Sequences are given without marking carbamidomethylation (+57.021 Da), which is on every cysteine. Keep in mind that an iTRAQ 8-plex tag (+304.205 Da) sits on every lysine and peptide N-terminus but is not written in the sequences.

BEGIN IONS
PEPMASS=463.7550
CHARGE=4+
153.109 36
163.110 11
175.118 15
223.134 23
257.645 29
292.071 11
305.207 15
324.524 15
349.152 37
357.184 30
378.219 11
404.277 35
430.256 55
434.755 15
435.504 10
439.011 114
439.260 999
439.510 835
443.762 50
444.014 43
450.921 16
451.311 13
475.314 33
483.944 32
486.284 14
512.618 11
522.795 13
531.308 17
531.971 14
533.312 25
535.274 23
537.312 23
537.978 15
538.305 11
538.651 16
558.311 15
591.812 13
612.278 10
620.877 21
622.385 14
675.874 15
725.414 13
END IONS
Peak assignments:
175.118  y(1)
223.134  y(3)++
404.277  b(1)
475.314  b(2)
622.385  b(3)
620.877  b(6)++
257.645  y(4)-H3PO4++
531.308  y(6)-H3PO4++
675.874  y(9)-H3PO4++
439.260  parent-H3PO4++++
439.510  parent-H3PO4++++ 13C
Possible sequences:
- VAFAKDS(ph)NRR (99%)
Modified residues: phosphorylation on S7; Precursor mass error: -3.7 ppm; Explained intensity: 74%; Bond coverage: 6 of 9; Organism: Phaeodactylum tricornutum; Measured neutral mass: 1850.991 Da; Residues the ladder does not order: A4-D6, N8-R9

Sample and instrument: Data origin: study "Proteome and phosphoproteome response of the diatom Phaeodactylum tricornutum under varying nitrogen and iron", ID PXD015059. Derived from Phaeodactylum tricornutum. Recorded for this sample: material: cells. Proteins were proteolysed with trypsin. The peptides were measured on LTQ Orbitrap Velos.